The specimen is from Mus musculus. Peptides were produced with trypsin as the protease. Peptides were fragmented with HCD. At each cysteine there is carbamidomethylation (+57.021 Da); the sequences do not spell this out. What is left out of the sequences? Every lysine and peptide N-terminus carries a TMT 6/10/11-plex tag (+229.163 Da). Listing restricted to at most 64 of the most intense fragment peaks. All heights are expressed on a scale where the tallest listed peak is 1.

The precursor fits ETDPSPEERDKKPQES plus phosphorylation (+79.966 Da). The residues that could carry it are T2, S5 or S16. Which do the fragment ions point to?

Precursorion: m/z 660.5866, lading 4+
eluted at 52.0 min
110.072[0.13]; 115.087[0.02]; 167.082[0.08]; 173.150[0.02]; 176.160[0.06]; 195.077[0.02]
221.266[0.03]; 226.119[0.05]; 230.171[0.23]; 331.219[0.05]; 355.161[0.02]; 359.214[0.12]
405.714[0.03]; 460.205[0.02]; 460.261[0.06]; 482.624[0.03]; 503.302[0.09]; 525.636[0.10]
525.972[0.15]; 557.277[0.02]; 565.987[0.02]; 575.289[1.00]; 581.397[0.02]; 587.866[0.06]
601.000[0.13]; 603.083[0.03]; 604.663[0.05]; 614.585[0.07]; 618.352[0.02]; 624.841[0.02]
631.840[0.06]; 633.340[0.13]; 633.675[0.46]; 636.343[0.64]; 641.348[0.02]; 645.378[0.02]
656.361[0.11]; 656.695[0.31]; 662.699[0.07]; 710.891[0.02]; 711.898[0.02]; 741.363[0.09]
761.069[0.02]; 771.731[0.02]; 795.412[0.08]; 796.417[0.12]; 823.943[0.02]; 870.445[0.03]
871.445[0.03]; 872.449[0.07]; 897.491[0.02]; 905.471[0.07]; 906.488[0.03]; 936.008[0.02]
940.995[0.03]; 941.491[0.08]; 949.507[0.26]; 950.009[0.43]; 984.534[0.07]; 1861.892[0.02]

The modification is placed on S5, which gives ETDPS[Phospho]PEERDKKPQES. S5 accounts for b2 at 460.261 and b3 at 575.289, which T2 cannot do. The evidence from y9^3 at 525.636, y6^2 at 587.866 and y11^3 at 601.000 fits S5 and not S16.

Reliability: 99%
Fragment assignments: tag ion = 230.171, a1 = 331.219, internal-PQE = 355.161, b1 = 359.214, y4 = 460.205, b2 = 460.261, y8^3 = 482.624, y9^3 = 525.636, y9^3 13C = 525.972, b3-H2O = 557.277, b3 = 575.289, y6^2 = 587.866, y11^3 = 601.000, y7^2 = 645.378, b5-H3PO4 = 741.363, internal-PEERDK = 984.534